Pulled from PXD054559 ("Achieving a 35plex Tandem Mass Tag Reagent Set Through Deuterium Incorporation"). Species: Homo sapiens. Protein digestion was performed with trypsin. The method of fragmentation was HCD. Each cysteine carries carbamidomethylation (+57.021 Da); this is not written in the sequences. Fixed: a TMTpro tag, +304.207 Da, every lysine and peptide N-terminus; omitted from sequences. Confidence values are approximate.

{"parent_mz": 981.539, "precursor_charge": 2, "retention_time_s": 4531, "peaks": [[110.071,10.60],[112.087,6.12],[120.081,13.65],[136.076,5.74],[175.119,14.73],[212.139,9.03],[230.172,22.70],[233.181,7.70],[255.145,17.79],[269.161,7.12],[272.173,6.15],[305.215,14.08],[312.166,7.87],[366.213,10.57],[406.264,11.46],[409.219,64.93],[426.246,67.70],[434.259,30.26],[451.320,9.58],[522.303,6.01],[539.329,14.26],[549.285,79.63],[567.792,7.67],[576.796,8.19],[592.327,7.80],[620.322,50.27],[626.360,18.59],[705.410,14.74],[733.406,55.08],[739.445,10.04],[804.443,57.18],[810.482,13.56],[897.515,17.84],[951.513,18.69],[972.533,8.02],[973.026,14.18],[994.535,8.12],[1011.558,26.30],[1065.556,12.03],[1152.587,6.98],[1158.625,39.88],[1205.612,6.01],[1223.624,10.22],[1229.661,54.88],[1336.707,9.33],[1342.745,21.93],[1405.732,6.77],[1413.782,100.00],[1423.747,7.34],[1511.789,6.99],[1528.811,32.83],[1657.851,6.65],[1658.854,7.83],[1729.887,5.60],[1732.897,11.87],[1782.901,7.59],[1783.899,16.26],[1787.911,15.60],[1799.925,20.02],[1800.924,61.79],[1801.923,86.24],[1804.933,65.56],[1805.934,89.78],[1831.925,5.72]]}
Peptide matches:
1. EDALAFNSAISLPGPR (99%)
Elemental formula: C81[13C]7H141N21[15N]2O27
Explained intensity: 66%
Backbone bonds with an ion: 14 of 15
Taxon: Homo sapiens
Neutral mass: 1961.063 Da
Fragment ions: [(112.09, "immonium R-NH3"), (120.08, "immonium F"), (175.12, "y1"), (255.15, "y2-NH3"), (272.17, "y2"), (305.22, "intact tag"), (312.17, "y3-NH3"), (406.26, "a1"), (409.22, "y4-NH3"), (426.25, "y4"), (434.26, "b1"), (522.30, "y5-NH3"), (539.33, "y5"), (549.29, "b2"), (592.33, "a3"), (620.32, "b3"), (626.36, "y6"), (705.41, "a4"), (733.41, "b4"), (739.45, "y7"), (804.44, "b5"), (810.48, "y8"), (897.52, "y9"), (951.51, "b6"), (972.53, "prec-H2O++"), (973.03, "prec-NH3++"), (994.54, "y10-NH3"), (1011.56, "y10"), (1065.56, "b7"), (1152.59, "b8"), (1158.63, "y11"), (1205.61, "b9-H2O"), (1223.62, "b9"), (1229.66, "y12"), (1336.71, "b10"), (1342.75, "y13"), (1405.73, "b11-H2O"), (1413.78, "y14"), (1423.75, "b11"), (1511.79, "y15-NH3"), (1528.81, "y15")]